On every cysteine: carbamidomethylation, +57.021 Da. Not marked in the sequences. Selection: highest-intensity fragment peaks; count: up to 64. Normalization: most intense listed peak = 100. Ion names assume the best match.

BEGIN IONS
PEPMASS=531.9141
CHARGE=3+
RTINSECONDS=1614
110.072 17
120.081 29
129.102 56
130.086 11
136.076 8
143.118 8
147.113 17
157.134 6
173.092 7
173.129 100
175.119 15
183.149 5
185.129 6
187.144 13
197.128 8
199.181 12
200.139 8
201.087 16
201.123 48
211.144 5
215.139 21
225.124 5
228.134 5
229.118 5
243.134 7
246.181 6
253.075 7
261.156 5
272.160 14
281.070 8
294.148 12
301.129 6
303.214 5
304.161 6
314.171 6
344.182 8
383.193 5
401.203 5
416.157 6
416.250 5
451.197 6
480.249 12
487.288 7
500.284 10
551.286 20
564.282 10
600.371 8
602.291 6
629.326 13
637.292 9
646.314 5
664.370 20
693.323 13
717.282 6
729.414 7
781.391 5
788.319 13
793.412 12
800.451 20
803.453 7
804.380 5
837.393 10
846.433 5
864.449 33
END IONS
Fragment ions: 175.119 -> y1; 304.161 -> y2; 451.197 -> y3; 564.282 -> y4; 693.323 -> y5; 301.129 -> b2; 416.157 -> b3; 717.282 -> b6; 788.319 -> b7; 500.284 -> y4-CH4SO; 629.326 -> y5-CH4SO; 110.072 -> imm. H; 136.076 -> imm. Y
Proposed peptide: YHDVSDALELM[Oxidation]ER (prob. 90%)
Elemental formula: C67H104N18O25S
Share of listed intensity explained: 16%
Bonds covered: 9 of 12
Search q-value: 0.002
Protein's organism: Tepidimicrobium xylanilyticum
Order taken from the database: Y1-H2, V4-D6

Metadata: Sample details: organism: SEM1b microbial consortium (Ruminiclostridium thermocellum, Coprothermobacter proteolyticus, Methanothermobacter thermautotrophicus and others); material: cells from culture; medium: spruce cellulose medium; time: 23 h. Peptides were generated by digestion with trypsin. Which instrument and fragmentation? Q Exactive and HCD.